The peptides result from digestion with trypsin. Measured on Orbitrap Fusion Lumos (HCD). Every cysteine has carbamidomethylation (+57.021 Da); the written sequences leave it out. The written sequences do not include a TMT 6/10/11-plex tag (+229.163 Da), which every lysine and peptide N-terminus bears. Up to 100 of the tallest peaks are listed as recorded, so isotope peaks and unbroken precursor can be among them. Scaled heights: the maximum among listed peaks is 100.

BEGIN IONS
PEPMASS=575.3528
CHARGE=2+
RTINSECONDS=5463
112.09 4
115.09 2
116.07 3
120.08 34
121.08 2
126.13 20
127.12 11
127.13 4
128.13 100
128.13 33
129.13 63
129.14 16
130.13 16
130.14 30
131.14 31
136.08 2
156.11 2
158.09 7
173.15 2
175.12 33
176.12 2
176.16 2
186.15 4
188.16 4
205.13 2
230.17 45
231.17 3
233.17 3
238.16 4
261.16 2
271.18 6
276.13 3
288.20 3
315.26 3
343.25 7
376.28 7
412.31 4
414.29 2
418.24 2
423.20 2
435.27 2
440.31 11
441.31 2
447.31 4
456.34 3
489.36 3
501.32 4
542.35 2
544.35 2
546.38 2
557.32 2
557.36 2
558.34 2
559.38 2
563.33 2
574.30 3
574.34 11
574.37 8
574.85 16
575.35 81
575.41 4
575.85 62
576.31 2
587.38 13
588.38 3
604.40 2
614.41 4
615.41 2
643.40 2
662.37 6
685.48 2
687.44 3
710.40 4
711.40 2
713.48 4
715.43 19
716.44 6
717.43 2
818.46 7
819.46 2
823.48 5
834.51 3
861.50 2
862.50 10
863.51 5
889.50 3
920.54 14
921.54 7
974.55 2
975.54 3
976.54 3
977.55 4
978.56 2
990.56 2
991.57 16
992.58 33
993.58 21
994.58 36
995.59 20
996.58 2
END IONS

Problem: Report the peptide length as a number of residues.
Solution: Its length is 7 residues.

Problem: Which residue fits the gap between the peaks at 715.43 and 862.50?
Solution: Subtraction gives 147.07, which matches the residue mass of phenylalanine (F) (147.07).

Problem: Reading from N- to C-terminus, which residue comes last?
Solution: The residue is arginine (R).

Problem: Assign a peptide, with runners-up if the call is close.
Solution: PLFQFLR
Confidence in the match: 0.99
Runners-up: none found

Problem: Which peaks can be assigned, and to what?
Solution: imm R-NH3 at 112.09, imm F at 120.08, imm F M+1 at 121.08, tag reporter at 126.13, tag reporter at 127.12, tag reporter at 127.13, tag reporter at 128.13, tag reporter at 128.13, tag reporter at 129.13, tag reporter at 129.14, tag reporter at 130.13, tag reporter at 130.14, tag reporter at 131.14, y1-NH3 at 158.09, y1 at 175.12, y1 M+1 at 176.12, cleaved tag at 230.17, cleaved tag M+1 at 231.17, y2-NH3 at 271.18, y2 at 288.20, a2 at 412.31, y3-NH3 at 418.24, int(FQF) at 423.20, y3 at 435.27, b2 at 440.31, b2 M+1 at 441.31, a3 at 559.38, y4 at 563.33, p 2+ at 575.35, p 2+ M+1 at 575.85, b3 at 587.38, b3 M+1 at 588.38, a4 at 687.44, y5 at 710.40, y5 M+1 at 711.40, b4 at 715.43, b4 M+1 at 716.44, b4 M+2 at 717.43, y6 at 823.48, a5 at 834.51, b5 at 862.50, b5 M+1 at 863.51

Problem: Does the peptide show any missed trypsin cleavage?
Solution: No, none.